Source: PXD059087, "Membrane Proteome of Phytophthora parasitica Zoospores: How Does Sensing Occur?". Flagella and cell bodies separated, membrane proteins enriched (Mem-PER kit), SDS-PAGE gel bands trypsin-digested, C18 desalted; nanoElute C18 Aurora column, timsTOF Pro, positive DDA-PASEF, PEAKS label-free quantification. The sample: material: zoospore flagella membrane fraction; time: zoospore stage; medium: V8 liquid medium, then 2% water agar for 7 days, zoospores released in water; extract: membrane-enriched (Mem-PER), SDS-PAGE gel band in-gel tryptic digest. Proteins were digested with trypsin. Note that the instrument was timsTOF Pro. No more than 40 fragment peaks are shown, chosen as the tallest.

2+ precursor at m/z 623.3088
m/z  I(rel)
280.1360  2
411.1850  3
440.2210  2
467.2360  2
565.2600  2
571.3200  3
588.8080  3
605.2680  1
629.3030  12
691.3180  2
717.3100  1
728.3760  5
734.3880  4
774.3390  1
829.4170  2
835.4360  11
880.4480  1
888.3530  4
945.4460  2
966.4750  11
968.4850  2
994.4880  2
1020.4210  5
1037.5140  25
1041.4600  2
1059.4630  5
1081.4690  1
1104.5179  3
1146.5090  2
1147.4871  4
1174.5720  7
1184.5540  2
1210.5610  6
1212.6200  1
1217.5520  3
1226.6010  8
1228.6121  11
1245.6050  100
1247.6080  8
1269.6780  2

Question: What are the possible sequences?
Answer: AHAMTYPEAVR
P(correct): 0.99

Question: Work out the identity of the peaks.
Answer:
- 411.1850: b4
- 571.3200: y5
- 734.3880: y6
- 835.4360: y7
- 966.4750: y8
- 1037.5140: y9
- 1174.5720: y10
- 1245.6050: p

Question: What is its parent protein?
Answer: Isocitrate lyase (L916_16436, W2I917), residues 307 to 317; it is shared, with other genes numbering 3.

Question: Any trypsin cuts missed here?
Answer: It has none.

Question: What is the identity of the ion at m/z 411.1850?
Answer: m/z 411.1850 corresponds to b4, i.e. the first 4 residues (AHAM), charge 1+.